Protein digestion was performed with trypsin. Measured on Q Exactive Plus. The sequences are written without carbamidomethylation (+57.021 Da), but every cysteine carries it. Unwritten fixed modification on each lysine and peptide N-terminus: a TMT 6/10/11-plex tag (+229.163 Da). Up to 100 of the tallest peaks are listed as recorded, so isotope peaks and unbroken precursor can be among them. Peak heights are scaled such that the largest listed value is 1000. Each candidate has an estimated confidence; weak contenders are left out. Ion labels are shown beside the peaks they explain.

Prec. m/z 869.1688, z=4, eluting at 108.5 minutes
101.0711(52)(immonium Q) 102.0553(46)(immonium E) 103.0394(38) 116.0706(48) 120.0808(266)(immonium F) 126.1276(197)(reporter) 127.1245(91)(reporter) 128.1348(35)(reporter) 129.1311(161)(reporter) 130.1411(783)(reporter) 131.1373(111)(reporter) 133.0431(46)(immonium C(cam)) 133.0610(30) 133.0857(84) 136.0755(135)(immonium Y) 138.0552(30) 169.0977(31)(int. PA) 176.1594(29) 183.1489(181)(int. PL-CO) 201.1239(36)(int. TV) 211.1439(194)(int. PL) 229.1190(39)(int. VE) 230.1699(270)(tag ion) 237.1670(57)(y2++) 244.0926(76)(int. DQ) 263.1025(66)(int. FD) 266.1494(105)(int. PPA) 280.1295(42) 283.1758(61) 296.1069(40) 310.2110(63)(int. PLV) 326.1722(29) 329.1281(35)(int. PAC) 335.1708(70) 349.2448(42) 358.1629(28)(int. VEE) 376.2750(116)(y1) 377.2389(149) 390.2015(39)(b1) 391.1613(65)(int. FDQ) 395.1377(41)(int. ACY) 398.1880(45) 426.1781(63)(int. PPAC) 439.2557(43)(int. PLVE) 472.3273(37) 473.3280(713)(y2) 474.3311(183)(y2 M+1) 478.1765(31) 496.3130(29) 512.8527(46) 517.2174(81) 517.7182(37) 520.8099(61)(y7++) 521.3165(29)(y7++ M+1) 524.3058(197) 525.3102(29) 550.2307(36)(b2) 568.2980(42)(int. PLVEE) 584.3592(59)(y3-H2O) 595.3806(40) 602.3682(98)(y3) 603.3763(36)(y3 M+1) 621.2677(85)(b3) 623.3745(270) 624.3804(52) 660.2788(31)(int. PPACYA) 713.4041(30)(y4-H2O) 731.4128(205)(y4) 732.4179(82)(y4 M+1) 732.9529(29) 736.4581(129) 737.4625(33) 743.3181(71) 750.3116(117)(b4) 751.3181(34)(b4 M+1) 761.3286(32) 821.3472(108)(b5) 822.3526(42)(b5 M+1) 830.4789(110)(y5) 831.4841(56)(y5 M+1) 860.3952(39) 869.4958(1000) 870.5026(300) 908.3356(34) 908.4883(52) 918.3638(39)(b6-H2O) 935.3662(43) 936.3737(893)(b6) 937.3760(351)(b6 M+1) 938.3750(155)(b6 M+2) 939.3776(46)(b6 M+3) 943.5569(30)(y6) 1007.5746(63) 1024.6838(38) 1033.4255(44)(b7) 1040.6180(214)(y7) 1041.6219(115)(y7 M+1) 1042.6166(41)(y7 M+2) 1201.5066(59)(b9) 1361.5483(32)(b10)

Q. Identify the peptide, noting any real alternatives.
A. CCAEADPPACYATVFDQFTPLVEEPK (99%)

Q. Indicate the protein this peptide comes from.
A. Albumin (ALB, A0A3Q2I2E9), residues 420 to 445.

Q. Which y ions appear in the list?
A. y1, y2, y3, y4, y5, y6 and y7.

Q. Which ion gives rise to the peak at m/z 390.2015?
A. The ion b1 accounts for m/z 390.2015: the first residue (C), charge 1+.

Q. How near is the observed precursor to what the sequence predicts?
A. Calculated m/z 869.1672 implies an error of +1.9 ppm.